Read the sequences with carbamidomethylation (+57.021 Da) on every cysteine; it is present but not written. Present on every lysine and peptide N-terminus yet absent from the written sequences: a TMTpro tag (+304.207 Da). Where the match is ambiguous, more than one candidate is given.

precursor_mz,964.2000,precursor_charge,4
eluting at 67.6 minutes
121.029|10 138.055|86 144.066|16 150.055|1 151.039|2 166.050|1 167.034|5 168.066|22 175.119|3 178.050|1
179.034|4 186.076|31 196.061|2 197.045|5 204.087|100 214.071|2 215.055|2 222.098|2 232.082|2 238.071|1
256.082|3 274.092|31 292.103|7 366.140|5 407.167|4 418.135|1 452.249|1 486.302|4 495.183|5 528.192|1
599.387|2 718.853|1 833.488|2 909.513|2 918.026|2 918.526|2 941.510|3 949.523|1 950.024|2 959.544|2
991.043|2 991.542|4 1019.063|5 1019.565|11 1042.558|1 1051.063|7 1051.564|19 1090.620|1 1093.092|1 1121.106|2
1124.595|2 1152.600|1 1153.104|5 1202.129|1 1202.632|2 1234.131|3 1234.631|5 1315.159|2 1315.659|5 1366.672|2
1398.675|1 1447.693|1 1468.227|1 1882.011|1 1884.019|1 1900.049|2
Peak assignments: {"175.119": "y1 +R", "486.302": "y4 +PTL", "599.387": "y5 +L", "833.488": "y7 +SF", "1090.620": "y10 +GSL", "452.249": "b1 +M[Oxidation]", "1152.600": "b8", "1124.595": "a8", "138.055": "ox HexNAc fragment", "144.066": "ox HexNAc fragment", "168.066": "ox HexNAc-2H2O", "186.076": "ox HexNAc-H2O", "204.087": "ox HexNAc", "366.140": "ox HexHexNAc", "528.192": "ox Hex2HexNAc", "949.523": "Y0++", "1051.063": "Y1++", "950.024": "Y0++ isotope"}
ID: M[Oxidation]IENGSLSFLPTLR, glycosylated (about 1956 Da of glycan, composition uncertain) (confidence 0.90)
Observed mass: 3852.771 Da

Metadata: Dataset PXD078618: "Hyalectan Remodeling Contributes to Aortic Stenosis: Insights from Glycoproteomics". Species of origin: Homo sapiens. Sample details: material: aortic valve leaflet; extract: guanidine HCl extract, glycopeptide enriched (HILIC-Z); multiplexed groups: control valve, noncalcified and calcified regions of diseased valve, pooled reference. Cleaved with trypsin. Fragmentation by HCD; spectra measured on Orbitrap Ascend.